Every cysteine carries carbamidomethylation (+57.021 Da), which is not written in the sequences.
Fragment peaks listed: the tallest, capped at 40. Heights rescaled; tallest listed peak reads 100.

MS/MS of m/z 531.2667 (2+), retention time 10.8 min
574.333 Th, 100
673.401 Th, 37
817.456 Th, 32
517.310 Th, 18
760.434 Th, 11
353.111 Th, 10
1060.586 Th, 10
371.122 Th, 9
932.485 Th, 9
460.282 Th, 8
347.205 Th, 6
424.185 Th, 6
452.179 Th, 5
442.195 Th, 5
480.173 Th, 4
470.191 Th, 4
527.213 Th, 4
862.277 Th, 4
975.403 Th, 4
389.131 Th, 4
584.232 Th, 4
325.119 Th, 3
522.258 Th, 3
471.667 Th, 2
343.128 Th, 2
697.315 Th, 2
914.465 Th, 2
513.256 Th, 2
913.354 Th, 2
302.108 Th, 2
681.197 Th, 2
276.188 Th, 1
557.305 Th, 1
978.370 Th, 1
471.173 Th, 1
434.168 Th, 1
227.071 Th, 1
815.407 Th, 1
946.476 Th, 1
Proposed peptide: EDGSVGGIATR [confident]
Chemical formula: C42H72N14O18
Monoisotopic mass: 1060.5149 Da
Explained intensity: 76%
Bonds covered: 7 of 10
Labelled peaks: 347.21 = y3, 371.12 = b4-H2O, 389.13 = b4, 470.19 = b5-H2O, 517.31 = y5, 522.26 = parent-H2O^2, 527.21 = b6-H2O, 557.31 = y6-NH3, 574.33 = y6, 584.23 = b7-H2O, 673.40 = y7, 697.32 = b8-H2O, 760.43 = y8, 817.46 = y9, 914.47 = y10-H2O, 932.49 = y10

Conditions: Organism: Phytophthora nicotianae. Experimental condition: material: zoospore flagella membrane fraction; time: zoospore stage; medium: V8 liquid medium, then 2% water agar for 7 days, zoospores released in water; extract: membrane-enriched (Mem-PER), SDS-PAGE gel band in-gel tryptic digest. Proteolysis: trypsin. Instrument = timsTOF Pro.